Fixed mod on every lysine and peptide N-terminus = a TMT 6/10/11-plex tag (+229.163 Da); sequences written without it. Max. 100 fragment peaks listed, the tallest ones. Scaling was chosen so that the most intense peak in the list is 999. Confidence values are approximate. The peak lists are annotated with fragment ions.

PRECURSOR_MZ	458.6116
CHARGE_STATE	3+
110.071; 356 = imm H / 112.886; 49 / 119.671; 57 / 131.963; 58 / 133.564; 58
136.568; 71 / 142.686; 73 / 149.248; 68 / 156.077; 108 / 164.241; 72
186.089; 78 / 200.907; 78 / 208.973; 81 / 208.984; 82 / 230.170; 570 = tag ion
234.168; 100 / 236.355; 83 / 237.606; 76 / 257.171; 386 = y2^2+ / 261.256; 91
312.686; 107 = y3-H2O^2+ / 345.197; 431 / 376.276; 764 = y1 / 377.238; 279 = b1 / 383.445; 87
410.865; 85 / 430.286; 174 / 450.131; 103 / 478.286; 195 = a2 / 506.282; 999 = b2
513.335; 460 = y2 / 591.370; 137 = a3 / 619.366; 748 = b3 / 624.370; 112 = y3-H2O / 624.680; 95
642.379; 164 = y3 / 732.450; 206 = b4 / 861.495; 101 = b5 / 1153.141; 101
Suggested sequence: FELLEHK (high)
PTMs: only the fixed ones; Elemental formula: C59[13C]8H106N12[15N]2O16; Residues whose order the peaks leave open: none

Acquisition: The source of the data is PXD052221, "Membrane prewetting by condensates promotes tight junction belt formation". The sample derives from Canis lupus familiaris. Recorded for this sample: strain: MDCK-II. For digestion, trypsin was used. Data were collected on Orbitrap Fusion Lumos.